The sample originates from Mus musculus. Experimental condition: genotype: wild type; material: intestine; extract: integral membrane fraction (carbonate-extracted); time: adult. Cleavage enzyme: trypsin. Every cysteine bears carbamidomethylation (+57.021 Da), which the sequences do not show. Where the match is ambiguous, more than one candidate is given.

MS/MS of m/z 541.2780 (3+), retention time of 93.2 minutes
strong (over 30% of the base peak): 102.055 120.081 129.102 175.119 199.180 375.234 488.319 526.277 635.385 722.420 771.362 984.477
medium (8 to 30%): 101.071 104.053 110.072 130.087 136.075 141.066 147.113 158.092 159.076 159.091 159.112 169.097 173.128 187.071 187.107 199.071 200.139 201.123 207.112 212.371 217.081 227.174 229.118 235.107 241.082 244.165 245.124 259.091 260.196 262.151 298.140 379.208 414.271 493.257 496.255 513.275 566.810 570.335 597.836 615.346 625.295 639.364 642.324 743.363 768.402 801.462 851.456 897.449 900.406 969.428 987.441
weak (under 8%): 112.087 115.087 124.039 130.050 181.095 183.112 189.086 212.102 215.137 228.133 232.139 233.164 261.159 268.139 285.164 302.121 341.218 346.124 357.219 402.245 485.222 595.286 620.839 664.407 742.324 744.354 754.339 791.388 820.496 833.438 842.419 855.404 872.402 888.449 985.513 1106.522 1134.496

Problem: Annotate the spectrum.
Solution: y1 +R at 175.119 | y2 +S at 262.151 | y3 +L at 375.234 | y4 +L at 488.319 | y5 +F at 635.385 | y6 +S at 722.420 | y7 +E at 851.456 | b2 +QR at 285.164 | b4 +LD at 513.275 | b5 +E at 642.324 | b6 +E at 771.362 | b7 +E at 900.406 | b8 +S at 987.441 | b9 +F at 1134.496 | y1-NH3 at 158.092 | y2-NH3 at 245.124 | y3-H2O at 357.219 | y7-H2O at 833.438 | b2-NH3 at 268.139 | b4-NH3 at 496.255 | b5-NH3 at 625.295 | b6-NH3 at 754.339 | b8-H2O at 969.428 | b8-H2O(2+) at 485.222 | a1 at 101.071 | a6 at 743.363 | internal-EES at 346.124 | imm(E) at 102.055 | imm(R-NH3) at 112.087 | imm(F) at 120.081

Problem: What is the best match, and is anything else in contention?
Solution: QRLDEEESFLLSR
Confidence: 0.99